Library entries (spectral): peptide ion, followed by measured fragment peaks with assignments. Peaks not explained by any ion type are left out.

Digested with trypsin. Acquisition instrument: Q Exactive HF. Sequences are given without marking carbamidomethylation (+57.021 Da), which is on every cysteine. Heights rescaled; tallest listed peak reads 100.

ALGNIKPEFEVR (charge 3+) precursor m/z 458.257
```
143.117	3 = internal LG-CO
157.132	66 = a2
171.111	1 = internal LG
172.070	21 = internal GN
175.118	12 = y1
185.127	19 = b2
242.185	3 = internal IK
257.158	6 = y2-NH3
274.185	23 = y2
285.154	7 = internal LGN
388.698	1 = y6++
403.227	1 = y3
452.744	6 = y7++
550.296	5 = y4
594.818	41 = y10++
651.362	3 = y11++
776.388	100 = y6
904.481	12 = y7
```
Est. probability: 0.99